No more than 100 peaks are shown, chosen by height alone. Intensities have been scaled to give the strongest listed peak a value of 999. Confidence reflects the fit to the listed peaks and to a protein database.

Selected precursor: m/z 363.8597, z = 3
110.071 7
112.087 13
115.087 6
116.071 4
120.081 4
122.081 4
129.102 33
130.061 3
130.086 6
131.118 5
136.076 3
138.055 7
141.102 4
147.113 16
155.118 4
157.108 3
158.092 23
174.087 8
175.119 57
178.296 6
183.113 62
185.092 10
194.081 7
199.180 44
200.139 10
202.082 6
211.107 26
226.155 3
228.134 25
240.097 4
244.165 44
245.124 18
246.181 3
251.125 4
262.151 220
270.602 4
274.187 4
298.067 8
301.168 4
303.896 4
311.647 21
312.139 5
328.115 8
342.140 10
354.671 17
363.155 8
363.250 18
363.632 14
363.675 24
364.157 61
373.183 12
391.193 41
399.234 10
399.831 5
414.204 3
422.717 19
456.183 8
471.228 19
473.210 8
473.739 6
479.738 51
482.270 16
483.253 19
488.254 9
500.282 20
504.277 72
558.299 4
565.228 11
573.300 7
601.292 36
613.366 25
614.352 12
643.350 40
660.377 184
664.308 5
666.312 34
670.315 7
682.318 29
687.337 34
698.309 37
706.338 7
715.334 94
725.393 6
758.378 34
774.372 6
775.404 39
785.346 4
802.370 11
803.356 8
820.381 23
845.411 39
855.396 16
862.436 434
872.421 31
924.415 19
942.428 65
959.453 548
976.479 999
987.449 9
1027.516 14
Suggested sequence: LNSDRLESR
Estimated confidence: 99%
Mods: none; Monoisotopic mass: 1088.5574 Da; Mass error: -0.2 ppm; Explained intensity: 72%; Backbone bonds with an ion: 8 of 8; Protein's organism: Homo sapiens; Observed mass: 1088.557 Da
Peaks accounted for: 175.119: y1, 262.151: y2, 391.193: y3, 504.277: y4, 660.377: y5, 775.404: y6, 862.436: y7, 976.479: y8, 228.134: b2, 157.108: y1-18, 158.092: y1-17, 245.124: y2-17, 373.183: y3-18, 643.350: y5-17, 758.378: y6-17, 845.411: y7-17, 422.717: y7-18^2, 959.453: y8-17, 479.738: y8-18^2, 211.107: b2-17, 200.139: a2, 174.087: int. NS-28, 202.082: int. NS, 399.234: int. RLE, 473.210: int. NSDR, 112.087: immonium R-17

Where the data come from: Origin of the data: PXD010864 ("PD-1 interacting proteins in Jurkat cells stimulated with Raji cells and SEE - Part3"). The material is from Homo sapiens. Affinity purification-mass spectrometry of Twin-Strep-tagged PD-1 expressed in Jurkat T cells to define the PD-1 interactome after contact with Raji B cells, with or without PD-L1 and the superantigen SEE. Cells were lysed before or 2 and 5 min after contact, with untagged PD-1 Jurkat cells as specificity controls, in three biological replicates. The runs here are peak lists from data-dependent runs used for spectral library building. Recorded for this sample: strain: Jurkat T cells with Raji B cells; material: cell lysate; extract: Strep-Tactin affinity purification of PD-1 complexes. The proteins were cleaved with trypsin. Instrument of acquisition: Orbitrap Fusion Lumos. Peaks come from MaxQuant's processed lists, in which most multiply charged fragments are given as 1+.